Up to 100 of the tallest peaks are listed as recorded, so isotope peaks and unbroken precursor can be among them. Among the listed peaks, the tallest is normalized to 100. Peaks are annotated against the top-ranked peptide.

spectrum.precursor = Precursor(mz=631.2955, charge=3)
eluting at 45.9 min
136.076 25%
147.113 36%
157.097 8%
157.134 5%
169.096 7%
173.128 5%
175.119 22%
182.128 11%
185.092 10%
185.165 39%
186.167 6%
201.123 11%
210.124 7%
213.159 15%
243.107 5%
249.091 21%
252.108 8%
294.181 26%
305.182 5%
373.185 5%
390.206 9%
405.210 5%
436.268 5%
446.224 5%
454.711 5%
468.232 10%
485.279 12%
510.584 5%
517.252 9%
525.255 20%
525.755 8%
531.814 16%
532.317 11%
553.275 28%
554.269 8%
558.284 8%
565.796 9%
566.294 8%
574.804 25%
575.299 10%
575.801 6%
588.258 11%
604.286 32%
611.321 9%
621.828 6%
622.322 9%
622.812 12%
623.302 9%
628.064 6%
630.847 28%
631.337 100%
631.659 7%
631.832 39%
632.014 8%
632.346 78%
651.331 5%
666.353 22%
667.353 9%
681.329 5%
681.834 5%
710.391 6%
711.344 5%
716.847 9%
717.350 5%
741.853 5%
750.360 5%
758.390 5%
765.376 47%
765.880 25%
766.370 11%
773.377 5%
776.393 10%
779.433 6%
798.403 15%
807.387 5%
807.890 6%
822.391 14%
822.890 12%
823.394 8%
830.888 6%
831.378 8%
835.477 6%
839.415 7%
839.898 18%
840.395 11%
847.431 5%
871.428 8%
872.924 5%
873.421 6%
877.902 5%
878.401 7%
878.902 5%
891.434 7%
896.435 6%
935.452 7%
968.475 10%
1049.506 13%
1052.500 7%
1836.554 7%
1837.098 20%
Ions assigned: immonium Y (136.076), y1 (175.119), b2-CH4SO (185.092), b2 (249.091), y6(2+) (446.224), y12(3+) (510.584), y10(2+) (681.329), y10(2+) M+1 (681.834), y11(2+) (716.847), y11(2+) M+1 (717.350), y12(2+) (765.376), y12(2+) M+1 (765.880), y13(2+) (822.391), y13(2+) M+1 (822.890), y13(2+) M+2 (823.394), y14(2+) (872.924), y6-H2O (873.421), y6 (891.434)
Top hit: M(ox)TNPAIQNDFSYYRR (almost certain)
Chemical formula: C82H122N24O26S
Theoretical neutral mass: 1890.8683 Da
Precursor error: -1.9 ppm
Bonds covered: 7 of 14
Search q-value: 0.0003
Protein match: CYFIP-related Rac1 interactor B (CYRIB, Q9NUQ9)
Position in protein: 147-161
Residues the ladder does not order: I6-D9, F10-R14

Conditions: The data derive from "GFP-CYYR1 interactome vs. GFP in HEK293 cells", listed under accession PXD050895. The sample was prepared from Homo sapiens. Sample conditions: strain: HEK293; material: cell lysate; extract: GFP-Trap affinity pull-down. The peptides come from proteins digested with trypsin. Instrument: Q Exactive HF-X; fragmentation: HCD.